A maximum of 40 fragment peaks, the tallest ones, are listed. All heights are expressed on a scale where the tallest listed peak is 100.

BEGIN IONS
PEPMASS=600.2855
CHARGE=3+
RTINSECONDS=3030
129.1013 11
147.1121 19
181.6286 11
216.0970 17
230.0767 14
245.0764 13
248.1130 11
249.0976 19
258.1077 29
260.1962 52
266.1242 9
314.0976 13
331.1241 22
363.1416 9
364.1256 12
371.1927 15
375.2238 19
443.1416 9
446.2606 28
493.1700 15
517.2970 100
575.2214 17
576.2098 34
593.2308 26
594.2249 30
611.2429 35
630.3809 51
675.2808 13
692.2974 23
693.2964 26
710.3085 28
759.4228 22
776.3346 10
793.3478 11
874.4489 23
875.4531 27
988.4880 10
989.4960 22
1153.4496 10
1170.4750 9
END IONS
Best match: QHDETVTNDEIAADLK
Estimated confidence: 0.99
Mods: none | Monoisotopic mass: 1797.8381 Da | Mass error: -1.9 ppm | Matched intensity: 74% | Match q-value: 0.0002 | Precursor neutral mass: 1797.835 Da | Cleavage: one end was not made by the enzyme | Residues whose order the peaks leave open: Q1-H2, D3-T5
Ion assignments: 147.1121 -> y1; 260.1962 -> y2; 375.2238 -> y3; 446.2606 -> y4; 517.2970 -> y5; 630.3809 -> y6; 759.4228 -> y7; 874.4489 -> y8; 988.4880 -> y9; 266.1242 -> b2; 611.2429 -> b5; 710.3085 -> b6; 129.1013 -> y1-18; 248.1130 -> b2-18; 249.0976 -> b2-17; 363.1416 -> b3-18; 364.1256 -> b3-17; 493.1700 -> b4-17; 593.2308 -> b5-18; 692.2974 -> b6-18; 793.3478 -> b7-18; 216.0970 -> internal TN; 230.0767 -> internal ND; 245.0764 -> internal DE; 258.1077 -> internal AAD; 331.1241 -> internal TND; 371.1927 -> internal IAAD

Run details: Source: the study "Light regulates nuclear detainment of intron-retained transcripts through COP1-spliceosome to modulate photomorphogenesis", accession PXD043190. Sample origin: Arabidopsis thaliana. The digest was prepared with trypsin. Peptides were fragmented with HCD and the spectra were recorded on Orbitrap Fusion.